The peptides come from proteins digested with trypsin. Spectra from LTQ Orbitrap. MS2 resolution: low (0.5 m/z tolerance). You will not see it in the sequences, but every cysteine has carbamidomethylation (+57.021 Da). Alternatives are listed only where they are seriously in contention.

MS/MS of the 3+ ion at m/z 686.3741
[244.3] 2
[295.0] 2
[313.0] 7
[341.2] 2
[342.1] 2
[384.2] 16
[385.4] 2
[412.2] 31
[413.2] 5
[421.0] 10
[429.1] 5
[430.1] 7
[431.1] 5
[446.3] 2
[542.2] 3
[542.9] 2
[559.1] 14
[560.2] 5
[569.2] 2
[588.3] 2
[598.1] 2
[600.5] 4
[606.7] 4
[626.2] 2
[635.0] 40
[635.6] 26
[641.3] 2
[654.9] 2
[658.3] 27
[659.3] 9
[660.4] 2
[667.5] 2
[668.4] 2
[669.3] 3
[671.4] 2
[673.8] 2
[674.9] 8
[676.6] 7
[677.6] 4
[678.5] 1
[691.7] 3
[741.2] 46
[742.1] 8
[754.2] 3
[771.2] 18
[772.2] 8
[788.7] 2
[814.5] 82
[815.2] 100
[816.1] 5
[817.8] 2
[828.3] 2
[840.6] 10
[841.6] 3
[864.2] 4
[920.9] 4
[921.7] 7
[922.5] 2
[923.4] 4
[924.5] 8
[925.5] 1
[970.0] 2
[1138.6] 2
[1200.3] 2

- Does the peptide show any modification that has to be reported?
  None.

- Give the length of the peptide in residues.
  A total of 18 residues.

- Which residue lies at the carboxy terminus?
  It is lysine (K).

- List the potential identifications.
  ESNVFVIGQDKPWISLPK
Confidence in the match: high

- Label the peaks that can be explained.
  840.6 is y7; 421.0 is y7 2+; 542.2 is y9 2+ +DK; 606.7 is y10 2+ +Q; 635.0 is y11 2+ +G; 691.7 is y12 2+ +I; 741.2 is y13 2+ +V; 814.5 is y14 2+ +F; 864.2 is y15 2+ +V; 920.9 is y16 2+ +N; 430.1 is b4; 676.6 is b6 +FV; 412.2 is b4-H2O; 600.5 is b11-H2O 2+; 658.3 is b12 2+ or b6-H2O; 677.6 is b6 isotope; 841.6 is y7 isotope

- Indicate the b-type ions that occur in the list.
  b4 and b6.

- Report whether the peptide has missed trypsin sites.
  No.

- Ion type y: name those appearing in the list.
  y7, y9, y10, y11, y12, y13, y14, y15 and y16.